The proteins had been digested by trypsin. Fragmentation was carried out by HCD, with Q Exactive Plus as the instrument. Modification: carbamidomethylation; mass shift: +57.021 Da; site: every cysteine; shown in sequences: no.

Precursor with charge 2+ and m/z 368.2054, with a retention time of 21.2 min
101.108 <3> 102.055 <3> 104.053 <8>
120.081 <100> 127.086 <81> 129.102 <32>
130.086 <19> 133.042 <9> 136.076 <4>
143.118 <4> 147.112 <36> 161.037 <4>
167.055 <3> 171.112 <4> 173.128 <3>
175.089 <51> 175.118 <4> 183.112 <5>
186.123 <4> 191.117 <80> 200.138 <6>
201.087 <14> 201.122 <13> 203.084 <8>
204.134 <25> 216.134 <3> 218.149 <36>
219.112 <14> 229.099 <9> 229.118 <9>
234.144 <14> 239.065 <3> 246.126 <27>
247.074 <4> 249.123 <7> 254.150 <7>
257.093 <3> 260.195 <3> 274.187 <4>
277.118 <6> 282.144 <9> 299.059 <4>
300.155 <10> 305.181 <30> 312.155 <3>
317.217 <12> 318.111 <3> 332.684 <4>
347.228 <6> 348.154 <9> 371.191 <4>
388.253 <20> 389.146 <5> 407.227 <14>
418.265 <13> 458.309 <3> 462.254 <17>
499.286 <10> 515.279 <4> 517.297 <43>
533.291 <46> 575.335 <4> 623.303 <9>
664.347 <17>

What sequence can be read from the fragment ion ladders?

The precursor ion (m/z 368.2054, charge 2+) has a neutral mass of 734.396 Da.

y ions: C-terminus first, starting mass water plus a proton (19.018):
y1 147.112: +128.094 = K
y2 218.149: +71.037 = A
y3 317.217: +99.068 = V
y4 388.253: +71.036 = A
y5 517.297: +129.044 = E
Remainder from the last y ion to MH+: 218.11 = a mass that would fit A + F

Beginning at a proton (1.007), read the b ions from the N-terminus:
b2 219.112: +218.105 = a mass that would fit A + F
b3 348.154: +129.042 = E

Combined: <218.105>EAVAK. These steps give only the mass of each gap.

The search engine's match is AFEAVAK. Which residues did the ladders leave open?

Gap 218.105 -> AF (218.106)
Calculated mass 734.396 Da; observed 734.396 Da.

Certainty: 0.99
Fragment assignments: Imm-K 101.108; Imm-E 102.055; Imm-F 120.081; y(1)-H2O 129.102; y(1)-NH3 130.086; int AV-CO 143.118; y(1) 147.112; int AV 171.112; a(2) 191.117; y(2)-H2O 200.138; int EA 201.087; y(2)-NH3 201.122; y(2) 218.149; b(2) 219.112; int FE-CO 249.123; int FE 277.118; int EAV-H2O 282.144; int EAV 300.155; y(3) 317.217; y(6)^2+ 332.684; b(3) 348.154; int EAVA 371.191; y(4) 388.253; y(5)-H2O 499.286; y(5) 517.297